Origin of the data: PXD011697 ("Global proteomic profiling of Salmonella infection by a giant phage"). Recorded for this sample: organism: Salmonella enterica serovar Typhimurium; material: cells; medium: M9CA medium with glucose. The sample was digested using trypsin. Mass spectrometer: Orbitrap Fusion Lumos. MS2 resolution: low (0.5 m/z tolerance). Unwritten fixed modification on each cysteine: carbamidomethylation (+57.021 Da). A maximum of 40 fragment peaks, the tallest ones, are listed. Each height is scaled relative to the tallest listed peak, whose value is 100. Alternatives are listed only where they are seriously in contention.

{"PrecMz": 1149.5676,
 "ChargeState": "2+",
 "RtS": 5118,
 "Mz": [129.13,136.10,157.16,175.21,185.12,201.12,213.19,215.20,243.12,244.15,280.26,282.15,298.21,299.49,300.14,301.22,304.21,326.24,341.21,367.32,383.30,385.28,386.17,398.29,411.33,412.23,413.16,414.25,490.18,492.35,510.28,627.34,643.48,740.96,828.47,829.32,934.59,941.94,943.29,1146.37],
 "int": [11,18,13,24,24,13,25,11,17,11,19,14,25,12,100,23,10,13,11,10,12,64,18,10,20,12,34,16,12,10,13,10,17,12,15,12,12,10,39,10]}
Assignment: SPDIPSILVETGFISN(deam)HGEER [fair, 80%]
Identified fragments: 157.16 [a2 or y1-18] | 175.21 [y1] | 185.12 [b2] | 282.15 [b3-18] | 300.14 [b3] | 304.21 [y2] | 385.28 [a4] | 413.16 [b4] | 490.18 [y4] | 492.35 [b5-18] | 510.28 [b5] | 627.34 [y5] | 829.32 [y7] | 934.59 [y17-18^2] | 943.29 [y17^2]